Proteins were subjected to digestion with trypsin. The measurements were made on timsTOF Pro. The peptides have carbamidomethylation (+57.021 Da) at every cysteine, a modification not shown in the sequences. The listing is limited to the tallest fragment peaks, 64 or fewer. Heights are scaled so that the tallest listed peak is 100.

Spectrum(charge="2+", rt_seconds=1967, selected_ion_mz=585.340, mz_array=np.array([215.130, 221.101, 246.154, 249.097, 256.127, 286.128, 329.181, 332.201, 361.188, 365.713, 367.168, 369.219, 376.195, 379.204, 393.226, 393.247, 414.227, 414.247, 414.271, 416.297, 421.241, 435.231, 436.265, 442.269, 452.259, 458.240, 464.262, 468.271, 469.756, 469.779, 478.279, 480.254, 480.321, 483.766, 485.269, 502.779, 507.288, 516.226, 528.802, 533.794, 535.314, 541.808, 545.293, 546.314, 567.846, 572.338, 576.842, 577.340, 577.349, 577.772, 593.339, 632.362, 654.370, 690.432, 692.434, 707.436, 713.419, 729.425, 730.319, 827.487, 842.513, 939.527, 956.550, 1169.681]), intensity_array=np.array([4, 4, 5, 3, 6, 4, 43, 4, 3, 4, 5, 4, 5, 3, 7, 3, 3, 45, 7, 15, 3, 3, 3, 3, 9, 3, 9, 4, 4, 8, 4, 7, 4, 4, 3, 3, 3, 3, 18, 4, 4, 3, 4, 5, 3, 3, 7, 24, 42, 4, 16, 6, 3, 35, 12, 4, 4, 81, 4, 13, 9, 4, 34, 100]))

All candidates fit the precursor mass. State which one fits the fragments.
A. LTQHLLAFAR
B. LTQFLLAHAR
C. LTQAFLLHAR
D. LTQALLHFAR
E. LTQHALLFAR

A, sequence LTQHLLAFAR. b and y ions that find a matching peak: 11 for A, 5 for B, 6 for C, 7 for D and 8 for E.

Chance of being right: 99%
Fragment ions:
- 1169.681: p
- 414.247: y7^2+
- 577.349: y5
- 690.432: y6
- 528.802: y9^2+
- 593.339: b5
- 827.487: y7
- 464.262: y4
- 452.259: a4
- 393.226: y3
- 480.254: b4
- 376.195: y3-NH3
- 246.154: y2
- 478.279: y8^2+
- 469.756: y8-NH3^2+